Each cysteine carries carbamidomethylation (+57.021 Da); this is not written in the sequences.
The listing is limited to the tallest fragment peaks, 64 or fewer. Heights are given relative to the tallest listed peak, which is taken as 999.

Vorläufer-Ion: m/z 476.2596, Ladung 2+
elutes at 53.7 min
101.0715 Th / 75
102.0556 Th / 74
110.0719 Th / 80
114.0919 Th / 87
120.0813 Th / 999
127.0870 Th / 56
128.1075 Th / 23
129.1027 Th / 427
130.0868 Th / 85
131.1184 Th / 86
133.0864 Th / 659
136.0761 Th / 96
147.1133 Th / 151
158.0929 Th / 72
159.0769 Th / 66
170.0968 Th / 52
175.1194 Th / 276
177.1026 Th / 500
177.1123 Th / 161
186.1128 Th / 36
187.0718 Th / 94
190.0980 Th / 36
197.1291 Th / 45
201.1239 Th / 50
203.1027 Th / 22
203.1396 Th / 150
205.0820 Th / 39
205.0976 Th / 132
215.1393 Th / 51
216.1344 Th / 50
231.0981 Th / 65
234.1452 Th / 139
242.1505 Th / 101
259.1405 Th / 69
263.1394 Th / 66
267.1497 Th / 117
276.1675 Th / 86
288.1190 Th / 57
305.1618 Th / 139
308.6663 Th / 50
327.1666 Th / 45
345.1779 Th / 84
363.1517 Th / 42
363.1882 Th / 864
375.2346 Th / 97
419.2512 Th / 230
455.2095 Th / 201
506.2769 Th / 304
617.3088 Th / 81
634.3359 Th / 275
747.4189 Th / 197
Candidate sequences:
  GFLQMVTR - 99%
PTMs: none | Intensity explained: 40% | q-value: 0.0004 | Protein match: UDP-N-acetylhexosamine pyrophosphorylase-like protein 1 (UAP1L1, A0A3Q2GW03) | Residues: 339-346
Peak identities: 175.1194 (y(1) +R); 276.1675 (y(2) +T); 375.2346 (y(3) +V); 506.2769 (y(4) +M); 634.3359 (y(5) +Q); 747.4189 (y(6) +L); 205.0976 (b(2) +GF); 158.0929 (y(1)-NH3); 259.1405 (y(2)-NH3); 617.3088 (y(5)-NH3); 308.6663 (y(5)-H2O++); 177.1026 (a(2)); 101.0715 (Q immonium); 120.0813 (F immonium)

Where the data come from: Material from Equus caballus was analysed. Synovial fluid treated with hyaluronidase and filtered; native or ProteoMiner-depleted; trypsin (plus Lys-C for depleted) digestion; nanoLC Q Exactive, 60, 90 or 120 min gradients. The sample: material: synovial fluid; extract: ProteoMiner depleted. Proteins were cut into peptides with trypsin. The instrument in this experiment was Q Exactive.